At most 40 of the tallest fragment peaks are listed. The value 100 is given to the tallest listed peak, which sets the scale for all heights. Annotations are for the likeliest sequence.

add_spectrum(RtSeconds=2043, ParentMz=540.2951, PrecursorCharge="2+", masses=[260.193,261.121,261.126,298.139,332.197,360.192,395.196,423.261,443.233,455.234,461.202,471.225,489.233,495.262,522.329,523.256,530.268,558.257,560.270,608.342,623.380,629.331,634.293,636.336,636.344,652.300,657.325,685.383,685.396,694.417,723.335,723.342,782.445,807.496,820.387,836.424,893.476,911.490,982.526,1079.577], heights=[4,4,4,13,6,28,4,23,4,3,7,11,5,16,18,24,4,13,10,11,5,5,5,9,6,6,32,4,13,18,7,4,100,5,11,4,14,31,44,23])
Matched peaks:
- y3, 423.26
- y4, 522.33
- y5, 685.40
- y6, 782.45
- y7, 911.49
- y8, 982.53
- b3, 298.14
- b4, 395.20
- b5, 558.26
- b6, 657.33
- b7, 820.39
- y7-H2O, 893.48
- a6, 629.33
- p, 1079.58
- int PY, 261.13
- int PYV, 360.19
- int AEPY, 461.20
- int EPYV, 489.23
- int PYVY, 523.26
- int PYVYL, 636.34
Best hit: PAEPYVYLK 99%
Modified residues: none; Chemical formula: C53H78N10O14; Precursor mass error: +5.3 ppm; Share of listed intensity explained: 75%; Backbone bonds with an ion: 7 of 8; Protein: Peptidase M12A domain-containing protein (D1632_10425, A0A3M7LB54); Residues: 396-404; Measured neutral mass: 1078.576 Da; Cleavage: one end was not made by the enzyme; Residues the ladder does not order: L8-K9

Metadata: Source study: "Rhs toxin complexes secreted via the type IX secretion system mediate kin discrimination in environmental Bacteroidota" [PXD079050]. The specimen is from Chryseobacterium nematophagum. The protease used was trypsin. Note that the instrument was timsTOF HT.